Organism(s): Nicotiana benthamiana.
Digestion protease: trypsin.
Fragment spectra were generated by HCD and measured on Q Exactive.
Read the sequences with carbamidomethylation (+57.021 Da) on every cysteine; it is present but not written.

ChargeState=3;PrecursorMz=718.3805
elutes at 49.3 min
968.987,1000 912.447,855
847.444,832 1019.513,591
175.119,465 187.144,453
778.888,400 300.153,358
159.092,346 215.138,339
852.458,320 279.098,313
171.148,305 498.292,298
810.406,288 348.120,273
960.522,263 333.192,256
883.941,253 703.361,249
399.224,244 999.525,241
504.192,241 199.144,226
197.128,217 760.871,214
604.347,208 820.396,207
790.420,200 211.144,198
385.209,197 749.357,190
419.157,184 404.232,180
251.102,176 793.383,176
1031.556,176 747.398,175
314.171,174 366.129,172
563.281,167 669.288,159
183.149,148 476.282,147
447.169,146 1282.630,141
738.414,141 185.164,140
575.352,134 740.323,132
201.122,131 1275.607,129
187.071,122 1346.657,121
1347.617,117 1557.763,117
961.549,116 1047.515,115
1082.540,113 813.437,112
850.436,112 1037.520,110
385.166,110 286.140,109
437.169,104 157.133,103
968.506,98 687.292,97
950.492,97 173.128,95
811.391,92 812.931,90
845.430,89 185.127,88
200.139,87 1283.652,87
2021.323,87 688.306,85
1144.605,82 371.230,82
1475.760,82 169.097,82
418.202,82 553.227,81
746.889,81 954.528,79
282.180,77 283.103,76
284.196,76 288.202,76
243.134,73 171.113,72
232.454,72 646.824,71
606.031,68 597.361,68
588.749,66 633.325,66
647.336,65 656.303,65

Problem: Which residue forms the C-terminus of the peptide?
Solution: Arginine [R].

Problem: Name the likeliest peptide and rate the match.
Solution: VVDALVPLAEM(ox)FNYVSTLR
Confidence: confident, 99%
Alternative assignments: none in contention

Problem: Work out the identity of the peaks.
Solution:
171.148  a2
175.119  y1
199.144  b2
282.180  int PLA
284.196  int ALV
286.140  int VDA
288.202  y2
300.153  int DAL
314.171  b3
348.120  int AEM(ox)
385.209  b4
399.224  int VDAL
476.282  y4
498.292  b5
575.352  y5
597.361  b6
738.414  y6
746.889  y13-CH4SO^2+
778.888  y13^2+
852.458  y7
968.987  y17-H2O^2+
999.525  y8
1275.607  y10